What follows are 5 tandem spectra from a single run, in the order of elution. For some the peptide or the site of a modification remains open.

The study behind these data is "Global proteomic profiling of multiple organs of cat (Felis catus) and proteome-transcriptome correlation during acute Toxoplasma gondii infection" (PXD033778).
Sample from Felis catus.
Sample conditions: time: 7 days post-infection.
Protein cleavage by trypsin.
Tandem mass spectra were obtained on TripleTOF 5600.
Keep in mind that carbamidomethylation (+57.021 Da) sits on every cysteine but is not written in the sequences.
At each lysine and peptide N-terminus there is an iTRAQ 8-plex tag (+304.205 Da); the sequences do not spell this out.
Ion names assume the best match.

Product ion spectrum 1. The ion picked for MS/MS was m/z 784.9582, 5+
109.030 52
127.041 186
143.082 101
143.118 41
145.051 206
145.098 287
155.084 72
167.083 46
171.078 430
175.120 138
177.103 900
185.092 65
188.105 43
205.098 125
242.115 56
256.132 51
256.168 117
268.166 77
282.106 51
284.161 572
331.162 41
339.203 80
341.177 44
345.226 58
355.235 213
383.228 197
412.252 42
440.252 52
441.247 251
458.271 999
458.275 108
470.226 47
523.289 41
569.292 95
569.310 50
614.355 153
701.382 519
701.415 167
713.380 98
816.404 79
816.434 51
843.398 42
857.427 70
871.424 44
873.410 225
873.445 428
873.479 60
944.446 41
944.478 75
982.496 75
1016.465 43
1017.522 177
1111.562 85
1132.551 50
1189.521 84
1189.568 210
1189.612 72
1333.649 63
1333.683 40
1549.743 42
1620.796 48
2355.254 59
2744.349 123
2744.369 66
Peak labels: no assignments
Proposed sequence: none found
Precursor neutral mass: 3919.755 Da

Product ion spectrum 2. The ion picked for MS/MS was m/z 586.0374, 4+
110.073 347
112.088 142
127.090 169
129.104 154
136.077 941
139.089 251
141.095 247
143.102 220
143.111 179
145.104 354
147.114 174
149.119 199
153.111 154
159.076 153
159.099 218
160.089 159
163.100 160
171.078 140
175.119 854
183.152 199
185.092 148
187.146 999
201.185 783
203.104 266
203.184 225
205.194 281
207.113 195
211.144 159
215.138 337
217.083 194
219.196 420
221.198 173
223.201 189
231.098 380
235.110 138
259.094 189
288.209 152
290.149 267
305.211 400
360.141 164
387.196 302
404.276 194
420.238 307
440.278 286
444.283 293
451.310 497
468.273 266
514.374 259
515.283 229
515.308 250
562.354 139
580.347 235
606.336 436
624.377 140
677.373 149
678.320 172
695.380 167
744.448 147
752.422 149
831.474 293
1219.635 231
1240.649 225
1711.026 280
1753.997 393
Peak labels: no assignments
Proposed sequence: no confident match
Precursor neutral mass: 2340.120 Da

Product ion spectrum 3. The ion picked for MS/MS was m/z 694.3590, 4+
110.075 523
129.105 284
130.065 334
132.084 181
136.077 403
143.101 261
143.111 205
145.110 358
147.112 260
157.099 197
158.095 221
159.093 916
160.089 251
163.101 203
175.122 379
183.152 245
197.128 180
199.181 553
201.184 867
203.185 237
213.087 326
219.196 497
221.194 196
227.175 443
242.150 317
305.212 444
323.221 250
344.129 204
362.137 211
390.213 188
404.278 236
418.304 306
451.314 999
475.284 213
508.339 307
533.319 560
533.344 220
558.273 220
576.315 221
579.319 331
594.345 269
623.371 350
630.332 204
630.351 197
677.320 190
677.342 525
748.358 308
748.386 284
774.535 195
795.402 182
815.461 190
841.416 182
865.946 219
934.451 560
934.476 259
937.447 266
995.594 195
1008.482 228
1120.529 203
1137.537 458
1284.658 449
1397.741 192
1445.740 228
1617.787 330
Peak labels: no assignments
Proposed sequence: not identified
Precursor neutral mass: 2773.407 Da

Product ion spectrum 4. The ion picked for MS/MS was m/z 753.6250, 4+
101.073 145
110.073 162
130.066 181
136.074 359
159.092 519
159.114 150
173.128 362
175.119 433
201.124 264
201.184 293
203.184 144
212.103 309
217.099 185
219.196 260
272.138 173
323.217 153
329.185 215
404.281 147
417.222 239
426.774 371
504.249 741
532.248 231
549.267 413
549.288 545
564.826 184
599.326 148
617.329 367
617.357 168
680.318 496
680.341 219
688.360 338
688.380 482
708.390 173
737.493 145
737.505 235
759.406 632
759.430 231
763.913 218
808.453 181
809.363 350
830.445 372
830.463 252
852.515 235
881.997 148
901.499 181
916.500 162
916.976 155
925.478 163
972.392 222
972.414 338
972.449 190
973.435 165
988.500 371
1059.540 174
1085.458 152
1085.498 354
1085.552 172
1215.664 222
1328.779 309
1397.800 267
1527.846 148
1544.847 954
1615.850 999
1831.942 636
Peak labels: no assignments
Proposed sequence: unknown
Precursor neutral mass: 3010.471 Da

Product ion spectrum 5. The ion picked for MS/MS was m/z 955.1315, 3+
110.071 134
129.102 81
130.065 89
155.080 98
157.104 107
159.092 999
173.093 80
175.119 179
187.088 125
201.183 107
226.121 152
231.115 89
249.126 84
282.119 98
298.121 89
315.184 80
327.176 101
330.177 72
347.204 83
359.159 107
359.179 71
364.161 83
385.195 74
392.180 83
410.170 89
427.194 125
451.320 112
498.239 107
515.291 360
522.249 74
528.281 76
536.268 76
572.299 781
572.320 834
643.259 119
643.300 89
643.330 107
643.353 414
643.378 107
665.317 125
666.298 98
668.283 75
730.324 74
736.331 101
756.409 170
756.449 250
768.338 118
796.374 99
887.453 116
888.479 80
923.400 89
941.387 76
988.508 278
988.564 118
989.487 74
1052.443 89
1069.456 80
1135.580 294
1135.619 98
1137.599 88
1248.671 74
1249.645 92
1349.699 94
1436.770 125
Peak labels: no assignments
Proposed sequence: no confident match
Precursor neutral mass: 2862.373 Da